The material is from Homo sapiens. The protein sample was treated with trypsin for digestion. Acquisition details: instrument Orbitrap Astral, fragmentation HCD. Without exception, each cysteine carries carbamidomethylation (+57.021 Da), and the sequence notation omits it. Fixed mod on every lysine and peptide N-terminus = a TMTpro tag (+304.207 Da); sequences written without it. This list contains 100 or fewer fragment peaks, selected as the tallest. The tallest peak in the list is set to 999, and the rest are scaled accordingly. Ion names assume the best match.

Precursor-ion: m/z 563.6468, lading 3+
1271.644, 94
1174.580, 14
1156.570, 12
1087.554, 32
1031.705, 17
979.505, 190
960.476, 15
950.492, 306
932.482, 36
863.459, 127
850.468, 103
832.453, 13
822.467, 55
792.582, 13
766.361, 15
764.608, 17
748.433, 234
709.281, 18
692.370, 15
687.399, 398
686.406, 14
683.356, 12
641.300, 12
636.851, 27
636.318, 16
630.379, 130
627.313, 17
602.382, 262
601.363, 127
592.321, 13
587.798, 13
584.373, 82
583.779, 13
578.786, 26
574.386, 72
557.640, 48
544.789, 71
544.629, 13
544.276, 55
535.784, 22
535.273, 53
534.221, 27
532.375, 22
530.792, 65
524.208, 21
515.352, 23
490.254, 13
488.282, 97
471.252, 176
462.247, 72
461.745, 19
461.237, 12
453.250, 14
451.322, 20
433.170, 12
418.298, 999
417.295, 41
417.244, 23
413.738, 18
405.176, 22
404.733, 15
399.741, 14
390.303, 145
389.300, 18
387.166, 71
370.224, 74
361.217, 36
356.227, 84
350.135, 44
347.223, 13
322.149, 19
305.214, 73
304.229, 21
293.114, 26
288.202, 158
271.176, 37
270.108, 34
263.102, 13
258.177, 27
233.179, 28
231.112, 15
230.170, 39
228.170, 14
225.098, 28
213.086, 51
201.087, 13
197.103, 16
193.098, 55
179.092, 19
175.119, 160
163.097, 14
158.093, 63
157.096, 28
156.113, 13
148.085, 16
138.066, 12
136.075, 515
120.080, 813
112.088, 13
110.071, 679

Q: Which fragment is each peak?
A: 175.119 y(1) +R, 288.202 y(2) +L, 417.244 y(3) +E, 488.282 y(4) +A, 601.363 y(5) +L, 748.433 y(6) +F, 863.459 y(7) +D, 950.492 y(8) +S, 1087.554 y(9) +H, 544.276 y(9)^2, 1174.580 y(10) +S, 587.798 y(10)^2, 1271.644 y(11) +P, 636.318 y(11)^2, 418.298 b(1) +L, 515.352 b(2) +P, 602.382 b(3) +S, 370.224 b(4)^2 +H, 413.738 b(5)^2 +S, 471.252 b(6)^2 +D, 544.789 b(7)^2 +F, 636.851 b(9)^2 +LA, 158.093 y(1)-NH3, 271.176 y(2)-NH3, 932.482 y(8)-H2O, 535.273 y(9)-H2O^2, 1156.570 y(10)-H2O, 578.786 y(10)-H2O^2, 627.313 y(11)-H2O^2, 584.373 b(3)-H2O, 361.217 b(4)-H2O^2, 404.733 b(5)-H2O^2, 462.247 b(6)-H2O^2, 535.784 b(7)-H2O^2, 592.321 b(8)-H2O^2, 692.370 b(10)-H2O^2, 390.303 a(1), 574.386 a(3), 557.640 p-H2O^3, 197.103 internal SH-CO, 201.087 internal AE, 225.098 internal SH, 263.102 internal DF, 322.149 internal PSH, 350.135 internal SDF, 461.237 internal FLAE, 524.208 internal PSHSD, 110.071 Imm-H, 112.088 Imm-R-NH3, 120.080 Imm-F, 305.214 intact tag

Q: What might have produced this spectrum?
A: LPSHSDFLAELR
Conf.: 99%
Also possible: none found

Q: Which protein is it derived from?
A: Integrin alpha-M (ITGAM, P11215), residues 1004 to 1015.

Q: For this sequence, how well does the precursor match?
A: Against the calculated m/z of 563.6479, the error is -1.9 ppm.

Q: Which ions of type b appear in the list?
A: b1, b2, b3, b4, b5, b6, b7 and b9.